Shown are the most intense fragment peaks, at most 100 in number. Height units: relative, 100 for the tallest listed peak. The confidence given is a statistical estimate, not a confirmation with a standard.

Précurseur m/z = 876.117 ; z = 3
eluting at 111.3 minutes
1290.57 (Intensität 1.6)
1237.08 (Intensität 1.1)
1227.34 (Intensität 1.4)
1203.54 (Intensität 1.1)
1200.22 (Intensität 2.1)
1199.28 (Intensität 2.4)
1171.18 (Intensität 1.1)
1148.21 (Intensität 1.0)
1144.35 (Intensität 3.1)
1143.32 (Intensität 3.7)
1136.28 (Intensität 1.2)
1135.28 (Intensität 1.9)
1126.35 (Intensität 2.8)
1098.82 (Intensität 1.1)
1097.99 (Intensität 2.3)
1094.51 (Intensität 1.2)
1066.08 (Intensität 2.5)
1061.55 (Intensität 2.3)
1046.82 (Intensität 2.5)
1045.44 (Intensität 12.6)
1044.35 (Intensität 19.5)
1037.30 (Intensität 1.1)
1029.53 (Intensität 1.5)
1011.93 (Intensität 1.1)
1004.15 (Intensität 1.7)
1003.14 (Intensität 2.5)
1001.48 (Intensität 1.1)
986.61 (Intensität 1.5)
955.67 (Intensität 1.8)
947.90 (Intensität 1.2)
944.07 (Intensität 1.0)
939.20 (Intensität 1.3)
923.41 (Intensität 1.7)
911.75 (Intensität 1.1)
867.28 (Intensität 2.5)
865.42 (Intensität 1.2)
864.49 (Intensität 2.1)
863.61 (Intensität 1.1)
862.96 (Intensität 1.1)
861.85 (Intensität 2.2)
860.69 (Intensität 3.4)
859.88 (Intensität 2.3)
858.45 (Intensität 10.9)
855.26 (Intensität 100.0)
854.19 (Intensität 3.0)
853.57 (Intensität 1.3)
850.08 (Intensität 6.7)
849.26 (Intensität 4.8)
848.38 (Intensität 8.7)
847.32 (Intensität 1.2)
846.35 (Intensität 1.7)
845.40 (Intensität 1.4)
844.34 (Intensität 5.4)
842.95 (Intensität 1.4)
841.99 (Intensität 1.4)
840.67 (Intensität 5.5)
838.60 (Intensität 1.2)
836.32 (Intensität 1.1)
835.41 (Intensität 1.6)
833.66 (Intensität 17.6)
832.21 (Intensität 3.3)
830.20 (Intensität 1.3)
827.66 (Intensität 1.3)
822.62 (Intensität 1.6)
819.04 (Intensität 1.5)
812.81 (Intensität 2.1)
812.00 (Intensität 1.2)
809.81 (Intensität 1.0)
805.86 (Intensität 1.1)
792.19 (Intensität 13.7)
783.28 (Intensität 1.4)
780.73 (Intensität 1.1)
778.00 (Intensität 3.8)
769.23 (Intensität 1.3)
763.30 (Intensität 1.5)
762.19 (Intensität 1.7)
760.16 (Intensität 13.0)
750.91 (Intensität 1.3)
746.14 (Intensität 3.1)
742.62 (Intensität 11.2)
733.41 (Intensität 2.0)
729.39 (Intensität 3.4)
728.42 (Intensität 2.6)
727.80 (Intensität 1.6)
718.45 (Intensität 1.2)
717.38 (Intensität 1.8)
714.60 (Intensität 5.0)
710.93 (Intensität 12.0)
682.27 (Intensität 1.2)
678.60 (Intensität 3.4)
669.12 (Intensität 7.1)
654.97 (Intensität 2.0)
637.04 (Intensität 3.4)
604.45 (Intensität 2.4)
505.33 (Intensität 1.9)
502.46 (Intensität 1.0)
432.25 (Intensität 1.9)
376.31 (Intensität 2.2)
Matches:
  [TMT6plex]-SDYFNM[Oxidation]PVHM[Oxidation]VPTELVEK[TMT6plex], high, 99%
Molecular formula: C112[13C]8H186N24[15N]2O35S2
Calculated mass: 2625.3224 Da
Intensity explained: 16%
Bond coverage: 5 of 17
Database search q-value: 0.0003
Observed mass: 2625.329 Da
Order taken from the database: S1-D2, Y3-V8, H9-M10, P12-V16, E17-K18
Peak identities: 742.62 (b10^2+) | 792.19 (b11^2+) | 1044.35 (y7) | 1045.44 (y7 iso1) | 1061.55 (b16^2+) | 1097.99 (y16^2+) | 1199.28 (b8) | 1200.22 (b8 iso1)

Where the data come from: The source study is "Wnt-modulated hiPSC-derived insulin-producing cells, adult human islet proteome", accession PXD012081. Organism of origin: Homo sapiens. Conditions of this sample: run type: fraction series; material: hiPSC-derived pancreatic endocrine cells and adult pancreatic islets (mixed in TMT pool); extract: basic pH reversed-phase peptide fraction. Proteins were digested with trypsin. For these measurements the instrument was Orbitrap Fusion and fragmentation was done by CID. The fragment scans are low resolution (about ±0.5 m/z).